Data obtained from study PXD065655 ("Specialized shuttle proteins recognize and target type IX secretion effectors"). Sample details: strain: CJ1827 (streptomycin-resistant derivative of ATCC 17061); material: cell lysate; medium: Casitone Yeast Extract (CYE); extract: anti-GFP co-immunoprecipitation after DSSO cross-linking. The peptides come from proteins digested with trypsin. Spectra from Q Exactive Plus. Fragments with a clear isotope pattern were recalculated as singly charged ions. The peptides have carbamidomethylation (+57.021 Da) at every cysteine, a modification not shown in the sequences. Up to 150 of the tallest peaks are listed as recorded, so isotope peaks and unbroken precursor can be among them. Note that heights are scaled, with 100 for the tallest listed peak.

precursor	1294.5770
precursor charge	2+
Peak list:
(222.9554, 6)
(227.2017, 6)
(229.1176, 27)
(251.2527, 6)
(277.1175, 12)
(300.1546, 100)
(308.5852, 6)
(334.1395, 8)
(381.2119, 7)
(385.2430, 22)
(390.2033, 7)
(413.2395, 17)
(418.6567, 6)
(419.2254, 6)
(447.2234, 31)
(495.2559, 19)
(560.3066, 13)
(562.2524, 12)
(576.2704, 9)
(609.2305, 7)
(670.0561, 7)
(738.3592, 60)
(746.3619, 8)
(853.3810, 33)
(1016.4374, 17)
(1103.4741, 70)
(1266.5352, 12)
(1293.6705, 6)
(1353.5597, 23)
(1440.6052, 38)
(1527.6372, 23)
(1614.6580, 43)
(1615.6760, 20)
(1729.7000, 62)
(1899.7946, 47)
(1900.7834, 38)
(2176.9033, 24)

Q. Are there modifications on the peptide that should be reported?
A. No, there is none to report.

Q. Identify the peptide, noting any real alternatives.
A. LDAIFEGLDSSSSYSYDGWNSFK
Probability correct: 0.99

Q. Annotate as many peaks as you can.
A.
381.2119 → y3
495.2559 → y4
738.3592 → y6
853.3810 → y7
1016.4374 → y8
1103.4741 → y9
1266.5352 → y10
1353.5597 → y11
1440.6052 → y12
1527.6372 → y13
1614.6580 → y14
1729.7000 → y15
1899.7946 → y17
229.1176 → b2
300.1546 → b3
413.2395 → b4
560.3066 → b5
746.3619 → b7
385.2430 → a4
277.1175 → int FE
334.1395 → int FEG
390.2033 → int IFE
447.2234 → int DAIF
1900.7834 → y17 iso1

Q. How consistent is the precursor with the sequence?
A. Referenced to the computed m/z of 1294.5768, the error is +0.1 ppm.

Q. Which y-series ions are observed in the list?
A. y3, y4, y6, y7, y8, y9, y10, y11, y12, y13, y14, y15 and y17.

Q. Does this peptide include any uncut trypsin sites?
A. No.

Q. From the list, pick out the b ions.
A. b2, b3, b4, b5 and b7.